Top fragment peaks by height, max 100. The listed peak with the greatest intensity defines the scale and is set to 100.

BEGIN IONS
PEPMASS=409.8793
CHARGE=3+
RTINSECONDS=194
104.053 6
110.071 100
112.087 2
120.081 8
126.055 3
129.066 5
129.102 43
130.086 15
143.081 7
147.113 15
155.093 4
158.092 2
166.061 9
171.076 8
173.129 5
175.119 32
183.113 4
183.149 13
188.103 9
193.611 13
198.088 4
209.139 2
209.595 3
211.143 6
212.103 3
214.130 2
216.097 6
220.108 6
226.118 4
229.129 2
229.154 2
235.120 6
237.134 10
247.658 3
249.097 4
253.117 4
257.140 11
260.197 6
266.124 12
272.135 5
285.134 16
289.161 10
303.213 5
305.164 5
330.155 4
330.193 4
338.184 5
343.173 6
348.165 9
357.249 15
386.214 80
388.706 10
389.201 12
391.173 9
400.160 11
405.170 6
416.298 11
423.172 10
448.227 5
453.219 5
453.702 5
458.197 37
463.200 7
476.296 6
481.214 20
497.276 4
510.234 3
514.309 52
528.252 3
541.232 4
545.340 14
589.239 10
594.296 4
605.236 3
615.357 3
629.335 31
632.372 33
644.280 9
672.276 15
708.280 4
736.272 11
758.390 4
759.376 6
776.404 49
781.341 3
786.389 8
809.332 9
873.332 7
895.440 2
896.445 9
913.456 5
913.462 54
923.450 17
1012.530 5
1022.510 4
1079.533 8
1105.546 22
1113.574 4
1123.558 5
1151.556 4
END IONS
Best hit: NTVHFDKPNR (confidence 0.99)
Calculated monoisotopic mass: 1226.6156 Da | Precursor error: +0.4 ppm | Share of listed intensity explained: 48% | Cleavages seen: 9 of 9 | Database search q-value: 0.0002 | Stretches of unproven order: none
Matched peaks: 175.12 = y1; 289.16 = y2; 386.21 = y3; 193.61 = y3(2+); 514.31 = y4; 629.34 = y5; 776.40 = y6; 388.71 = y6(2+); 913.46 = y7; 1012.53 = y8; 338.18 = y8(3+); 1113.57 = y9; 216.10 = b2; 158.09 = y1-17; 272.14 = y2-17; 758.39 = y6-18; 759.38 = y6-17; 448.23 = y7-18(2+); 198.09 = b2-18; 188.10 = a2; 209.14 = internal VH-28; 212.10 = internal PN; 237.13 = internal VH; 257.14 = internal HF-28; 285.13 = internal HF; 400.16 = internal HFD; 528.25 = internal HFDK; 110.07 = imm H; 112.09 = imm R-17; 120.08 = imm F

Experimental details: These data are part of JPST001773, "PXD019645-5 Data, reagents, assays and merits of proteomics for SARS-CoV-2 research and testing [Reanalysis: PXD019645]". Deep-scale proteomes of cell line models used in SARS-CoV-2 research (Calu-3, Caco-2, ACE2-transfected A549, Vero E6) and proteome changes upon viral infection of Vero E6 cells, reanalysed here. Proteins were cut into peptides with trypsin. Acquisition instrument: Orbitrap Fusion Lumos.